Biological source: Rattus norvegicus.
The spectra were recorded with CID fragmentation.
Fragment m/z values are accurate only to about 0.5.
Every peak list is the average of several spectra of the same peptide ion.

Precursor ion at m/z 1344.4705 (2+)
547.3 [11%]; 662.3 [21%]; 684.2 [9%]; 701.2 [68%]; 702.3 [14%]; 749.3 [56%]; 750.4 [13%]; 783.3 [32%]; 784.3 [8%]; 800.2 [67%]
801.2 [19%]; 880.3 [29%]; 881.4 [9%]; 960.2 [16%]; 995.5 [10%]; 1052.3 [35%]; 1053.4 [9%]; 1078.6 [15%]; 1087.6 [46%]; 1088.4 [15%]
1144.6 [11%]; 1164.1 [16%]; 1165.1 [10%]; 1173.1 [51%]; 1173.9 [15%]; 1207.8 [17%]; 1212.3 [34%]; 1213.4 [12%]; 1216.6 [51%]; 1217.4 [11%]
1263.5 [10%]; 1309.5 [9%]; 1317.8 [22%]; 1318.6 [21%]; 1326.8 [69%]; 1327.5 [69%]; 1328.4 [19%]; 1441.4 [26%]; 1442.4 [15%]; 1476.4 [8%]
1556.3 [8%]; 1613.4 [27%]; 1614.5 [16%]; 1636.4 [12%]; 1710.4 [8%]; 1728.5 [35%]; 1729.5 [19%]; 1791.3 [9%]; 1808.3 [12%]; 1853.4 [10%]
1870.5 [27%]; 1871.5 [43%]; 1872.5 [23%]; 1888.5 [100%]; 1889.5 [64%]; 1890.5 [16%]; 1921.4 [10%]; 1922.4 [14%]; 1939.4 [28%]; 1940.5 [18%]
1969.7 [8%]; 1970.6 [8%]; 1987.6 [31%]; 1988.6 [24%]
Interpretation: C[+39.9949]ISGNWVC[+57.0215]DGDNDC[+57.0215]GDMSDEDQR
Probability correct: 99%
Modified residues: cyclised carbamidomethylation on C1, carbamidomethylation on C8 and carbamidomethylation on C14
Monoisotopic mass: 2686.9265 Da
Matched intensity: 80%
Cleavages seen: 17 of 22
Source protein: Low-density lipoprotein receptor-related protein 2 (Lrp2, P98158)
Location: 2920-2942
Taxon: Rattus norvegicus
Fragment assignments:
547.3 → y4
662.3 → y5
749.3 → y6
880.3 → y7
1052.3 → y9
1212.3 → y10
1327.5 → y11
1441.4 → y12
1556.3 → y13
1613.4 → y14
1728.5 → y15
1888.5 → y16
1987.6 → y17
1087.6 → y18²⁺
1144.6 → y19²⁺
1173.1 → y20²⁺
1216.6 → y21²⁺
701.2 → b6
800.2 → b7
960.2 → b8
1476.4 → b13
1636.4 → b14
1939.4 → b17
1710.4 → y15-H2O
1870.5 → y16-H2O
1871.5 → y16-NH3
1969.7 → y17-H2O
684.2 → b6-NH3
783.3 → b7-NH3
702.3 → b6+i
750.4 → y6+i
784.3 → b7-NH3+i
801.2 → b7+i
881.4 → y7+i
1053.4 → y9+i
1213.4 → y10+i
1328.4 → y11+i
1442.4 → y12+i
1614.5 → y14+i
1729.5 → y15+i
1872.5 → y16-NH3+i
1889.5 → y16+i
1940.5 → b17+i
1988.6 → y17+i